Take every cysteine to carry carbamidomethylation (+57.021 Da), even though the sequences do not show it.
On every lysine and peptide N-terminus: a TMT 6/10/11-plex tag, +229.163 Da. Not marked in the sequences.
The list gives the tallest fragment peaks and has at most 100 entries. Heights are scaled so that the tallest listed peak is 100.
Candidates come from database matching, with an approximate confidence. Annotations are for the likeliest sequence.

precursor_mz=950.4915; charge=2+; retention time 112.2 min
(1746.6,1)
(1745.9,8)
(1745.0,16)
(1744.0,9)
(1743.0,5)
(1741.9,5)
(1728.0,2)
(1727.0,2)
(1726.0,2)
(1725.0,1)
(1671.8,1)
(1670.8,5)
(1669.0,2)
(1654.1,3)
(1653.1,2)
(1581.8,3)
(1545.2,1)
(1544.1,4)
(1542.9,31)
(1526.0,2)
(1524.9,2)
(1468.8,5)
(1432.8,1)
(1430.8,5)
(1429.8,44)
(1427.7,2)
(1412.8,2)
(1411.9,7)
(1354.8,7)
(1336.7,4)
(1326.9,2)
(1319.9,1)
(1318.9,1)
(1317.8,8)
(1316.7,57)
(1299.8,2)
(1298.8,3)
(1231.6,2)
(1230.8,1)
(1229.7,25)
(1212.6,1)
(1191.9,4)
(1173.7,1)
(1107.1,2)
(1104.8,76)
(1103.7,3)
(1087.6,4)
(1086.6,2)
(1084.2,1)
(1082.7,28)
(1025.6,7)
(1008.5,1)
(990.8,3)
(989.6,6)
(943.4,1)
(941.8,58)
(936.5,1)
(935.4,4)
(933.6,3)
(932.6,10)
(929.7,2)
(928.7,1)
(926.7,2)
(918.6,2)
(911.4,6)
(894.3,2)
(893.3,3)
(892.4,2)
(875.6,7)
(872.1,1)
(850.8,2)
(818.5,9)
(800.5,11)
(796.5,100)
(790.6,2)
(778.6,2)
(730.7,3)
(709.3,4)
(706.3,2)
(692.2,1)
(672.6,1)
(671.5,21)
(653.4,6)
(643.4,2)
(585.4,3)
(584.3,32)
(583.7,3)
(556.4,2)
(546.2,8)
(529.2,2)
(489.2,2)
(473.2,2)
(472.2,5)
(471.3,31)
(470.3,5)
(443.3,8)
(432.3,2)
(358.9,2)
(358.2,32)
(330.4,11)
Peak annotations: y4 at 432.3; y5 +G at 489.2; y6 +G at 546.2; y7 +Y at 709.3; y8 +S at 796.5; y9 +D at 911.4; y10 +N at 1025.6; y11 +G at 1082.7; y12 +F at 1229.7; y13 +S at 1316.7; y14 +L at 1429.8; y15 +I at 1542.9; b1 +Q at 358.2; b2 +I at 471.3; b3 +L at 584.3; b4 +S at 671.5; b5 +F at 818.5; b6 +G at 875.6; b7 +N at 989.6; b8 +D at 1104.8; b9 +S at 1191.9; b10 +Y at 1354.8; b12 +GG at 1468.8; b13 +L at 1581.8; b14 +S at 1669.0; b15 +G at 1726.0; y8-H2O at 778.6; y13-H2O at 1298.8; b4-H2O at 653.4; b5-H2O at 800.5; b8-H2O at 1086.6; b8-NH3 at 1087.6; b10-H2O at 1336.7; a1 at 330.4; a2 at 443.3; a5 at 790.6; a10 at 1326.9; parent-H2O++ at 941.8; b2 isotope at 472.2; b3 isotope at 585.4; b4 isotope at 672.6; b7 isotope at 990.8; y12 isotope at 1230.8; y13 isotope at 1317.8; y14 isotope at 1430.8; y15 isotope at 1544.1; b15 isotope at 1727.0
Best candidate: QILSFGNDSYGGLSGR 0.99
Modifications: only the fixed ones
Chemical formula: C80[13C]4H131N22[15N]O27
Monoisotopic mass: 1898.9689 Da
Bond coverage: 15 of 15
Source protein: Tryptophanase (PAPYR_1484, A0ABQ8UYJ3)
Location: 363-378

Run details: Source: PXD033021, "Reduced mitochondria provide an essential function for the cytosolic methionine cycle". In terms of species, the sample is from Paratrimastix pyriformis. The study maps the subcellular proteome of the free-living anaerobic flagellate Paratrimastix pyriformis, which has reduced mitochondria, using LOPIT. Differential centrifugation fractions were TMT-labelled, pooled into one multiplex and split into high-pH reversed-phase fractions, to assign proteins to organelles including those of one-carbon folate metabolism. Conditions of this sample: material: cells; tmt channels: differential centrifugation subcellular fractions (LOPIT). The protease used was trypsin. Fragmentation was carried out by CID, with Orbitrap Fusion as the instrument. Expect fragment mass errors of up to 0.5 m/z.